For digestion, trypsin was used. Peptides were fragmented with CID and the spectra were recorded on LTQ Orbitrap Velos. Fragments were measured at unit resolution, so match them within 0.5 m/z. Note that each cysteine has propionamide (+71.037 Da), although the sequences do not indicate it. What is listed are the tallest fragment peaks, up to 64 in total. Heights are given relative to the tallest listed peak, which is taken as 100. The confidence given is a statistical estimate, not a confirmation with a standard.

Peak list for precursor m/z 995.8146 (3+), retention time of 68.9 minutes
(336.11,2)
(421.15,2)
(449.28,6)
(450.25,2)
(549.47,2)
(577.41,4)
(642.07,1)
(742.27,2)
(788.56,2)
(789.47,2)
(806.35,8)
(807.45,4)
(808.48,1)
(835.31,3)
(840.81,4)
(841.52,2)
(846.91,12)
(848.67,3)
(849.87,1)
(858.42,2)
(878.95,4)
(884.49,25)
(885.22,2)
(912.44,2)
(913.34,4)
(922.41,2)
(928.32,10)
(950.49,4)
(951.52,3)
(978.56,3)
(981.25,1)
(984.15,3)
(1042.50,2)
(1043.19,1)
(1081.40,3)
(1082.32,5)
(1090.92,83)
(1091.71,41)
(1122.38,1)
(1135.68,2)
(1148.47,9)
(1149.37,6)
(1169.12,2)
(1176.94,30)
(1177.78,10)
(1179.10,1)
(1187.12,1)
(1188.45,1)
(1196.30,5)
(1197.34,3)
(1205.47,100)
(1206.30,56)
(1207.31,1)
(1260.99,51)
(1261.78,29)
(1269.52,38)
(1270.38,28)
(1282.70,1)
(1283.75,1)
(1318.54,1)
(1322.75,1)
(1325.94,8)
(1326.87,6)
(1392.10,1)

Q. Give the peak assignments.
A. 950.49 = y8, 848.67 = y16^2, 1090.92 = y22^2, 1148.47 = y23^2 +D, 1176.94 = y24^2 +G, 1269.52 = y26^2 +QG, 1325.94 = y27^2 +I, 336.11 = b3 +GFM, 449.28 = b4 +I, 806.35 = b8, 835.31 = y7-18, 789.47 = b8-17, 1205.47 = y25^2 or b25^2, 450.25 = b4 iso1, 807.45 = b8 iso1, 951.52 = y8 iso1

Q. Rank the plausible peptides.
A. GFMIQGGDPTGTGAGGVSIFGKPFEDEVSK [0.99]

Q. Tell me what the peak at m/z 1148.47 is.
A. The peak at m/z 1148.47 comes from y23^2, that is, the last 23 residues (DPTGTGAGGVSIFGKPFEDEVSK), charge 2+.

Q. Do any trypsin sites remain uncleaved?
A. It has none.

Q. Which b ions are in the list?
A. b3, b4 and b8.

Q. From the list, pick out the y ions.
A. y8, y16, y22, y23, y24, y26 and y27.